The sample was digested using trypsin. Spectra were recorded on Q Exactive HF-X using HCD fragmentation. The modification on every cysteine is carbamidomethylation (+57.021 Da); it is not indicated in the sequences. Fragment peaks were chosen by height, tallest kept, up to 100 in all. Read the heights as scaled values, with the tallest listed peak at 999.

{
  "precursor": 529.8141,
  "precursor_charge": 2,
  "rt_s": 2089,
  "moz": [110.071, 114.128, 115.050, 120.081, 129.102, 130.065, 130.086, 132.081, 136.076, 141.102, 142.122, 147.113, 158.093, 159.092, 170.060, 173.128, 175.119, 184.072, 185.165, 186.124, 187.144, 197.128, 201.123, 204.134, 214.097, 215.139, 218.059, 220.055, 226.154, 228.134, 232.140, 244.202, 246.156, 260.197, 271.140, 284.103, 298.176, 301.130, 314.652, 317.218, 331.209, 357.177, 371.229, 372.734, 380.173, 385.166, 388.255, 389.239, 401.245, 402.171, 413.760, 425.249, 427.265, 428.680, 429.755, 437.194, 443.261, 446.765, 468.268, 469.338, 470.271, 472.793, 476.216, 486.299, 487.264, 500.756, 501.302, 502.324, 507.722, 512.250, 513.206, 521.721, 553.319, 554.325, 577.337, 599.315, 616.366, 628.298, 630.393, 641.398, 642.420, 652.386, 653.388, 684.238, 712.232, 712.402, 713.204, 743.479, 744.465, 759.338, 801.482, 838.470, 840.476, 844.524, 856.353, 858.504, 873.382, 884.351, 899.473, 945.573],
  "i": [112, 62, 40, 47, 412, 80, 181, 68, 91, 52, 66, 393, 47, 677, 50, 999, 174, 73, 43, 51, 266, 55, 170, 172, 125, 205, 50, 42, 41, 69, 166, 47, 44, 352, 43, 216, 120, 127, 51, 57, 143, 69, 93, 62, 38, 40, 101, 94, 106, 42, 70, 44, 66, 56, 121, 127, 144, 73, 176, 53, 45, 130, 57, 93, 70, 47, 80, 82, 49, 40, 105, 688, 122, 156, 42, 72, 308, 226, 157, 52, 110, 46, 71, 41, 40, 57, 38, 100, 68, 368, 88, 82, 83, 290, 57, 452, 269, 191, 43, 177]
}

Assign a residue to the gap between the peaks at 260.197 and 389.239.
The gap amounts to 129.042; the matching residue is glutamate (E) at residue mass 129.043.

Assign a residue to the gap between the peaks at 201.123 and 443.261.
The spacing comes out at 242.138. That corresponds to lysine (K) with a diglycine remnant of ubiquitin, residue mass 242.138.

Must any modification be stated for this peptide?
Yes, report a diglycine remnant of ubiquitin on K3.

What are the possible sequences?
1. SLK[GG]NIELK (0.99)

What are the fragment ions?
a2: 173.128
y6: 858.504
y1-H2O: 129.102
y1: 147.113
y2: 260.197
y5: 616.366
y1-NH3: 130.086
b2: 201.123
b3: 443.261
y6++: 429.755
y3: 389.239
y7++: 486.299
y3-H2O: 371.229
y4: 502.324
internal K[GG]NIE: 599.315
internal NIE: 357.177
internal LK[GG]N: 470.271
b3-H2O: 425.249
Probably mixed in: WNMCHVGR (2+, m/z 530.23): y1 175.119, y2 232.140, b2 301.130, y3 331.209, y4 468.268, y5 628.298, y6 759.338, y7 873.382